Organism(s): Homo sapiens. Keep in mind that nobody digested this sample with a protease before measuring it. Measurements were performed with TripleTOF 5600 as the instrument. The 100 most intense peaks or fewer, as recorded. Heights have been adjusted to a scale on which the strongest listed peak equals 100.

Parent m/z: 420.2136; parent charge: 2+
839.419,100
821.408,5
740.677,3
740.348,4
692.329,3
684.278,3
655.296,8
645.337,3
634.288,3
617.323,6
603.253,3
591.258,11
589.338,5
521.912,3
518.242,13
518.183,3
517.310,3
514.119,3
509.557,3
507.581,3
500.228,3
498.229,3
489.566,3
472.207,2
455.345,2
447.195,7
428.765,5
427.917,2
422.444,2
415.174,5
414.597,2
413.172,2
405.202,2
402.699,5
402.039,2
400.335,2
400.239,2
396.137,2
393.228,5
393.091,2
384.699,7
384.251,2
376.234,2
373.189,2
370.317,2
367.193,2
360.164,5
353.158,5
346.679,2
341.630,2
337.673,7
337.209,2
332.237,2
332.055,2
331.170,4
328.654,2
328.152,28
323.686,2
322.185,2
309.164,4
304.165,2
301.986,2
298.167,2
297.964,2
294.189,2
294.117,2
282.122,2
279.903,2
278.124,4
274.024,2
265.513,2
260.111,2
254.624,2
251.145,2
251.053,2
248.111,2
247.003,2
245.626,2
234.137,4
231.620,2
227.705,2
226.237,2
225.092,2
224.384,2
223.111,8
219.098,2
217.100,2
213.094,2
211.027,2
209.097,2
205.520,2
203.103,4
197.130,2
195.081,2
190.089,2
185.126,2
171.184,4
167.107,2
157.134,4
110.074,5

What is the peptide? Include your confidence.
* ALHASHGF (confidence 99%)

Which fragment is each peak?
110.074 H immonium; 157.134 a2; 185.126 b2; 223.111 y2; 282.122 internal-SHG; 294.189 a3; 309.164 b6²⁺; 322.185 b3; 328.152 y6²⁺; 328.654 y6²⁺ iso1; 337.673 b7²⁺; 353.158 internal-ASHG; 360.164 y3; 384.699 y7²⁺; 393.228 b4; 447.195 y4; 500.228 y5-H2O; 518.242 y5; 617.323 b6; 655.296 y6; 839.419 prec

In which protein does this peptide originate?
NADH dehydrogenase [ubiquinone] 1 alpha subcomplex subunit 13 (NDUFA13, Q9P0J0), residues 133 to 140.